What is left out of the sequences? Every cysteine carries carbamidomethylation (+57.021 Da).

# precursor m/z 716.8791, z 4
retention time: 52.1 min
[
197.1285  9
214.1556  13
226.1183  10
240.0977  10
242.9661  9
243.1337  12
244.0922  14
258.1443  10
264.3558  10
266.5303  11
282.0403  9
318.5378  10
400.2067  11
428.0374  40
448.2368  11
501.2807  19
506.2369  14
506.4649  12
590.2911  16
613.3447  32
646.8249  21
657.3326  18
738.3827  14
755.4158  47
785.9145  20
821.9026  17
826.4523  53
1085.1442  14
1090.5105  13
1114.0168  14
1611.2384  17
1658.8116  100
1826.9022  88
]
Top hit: ERYELHHHVQITDPAIVAAATLSHR (possible, 60%); alternatively none of these (possible, 40%)
Observed mass: 2863.487 Da
What each peak is: 243.1337 (internal EL); 613.3447 (y5); 755.4158 (y7); 826.4523 (y8); 1658.8116 (b13); 1826.9022 (b15)

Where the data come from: Experimental condition: organism: Bacillus sp. Digestion enzyme: trypsin.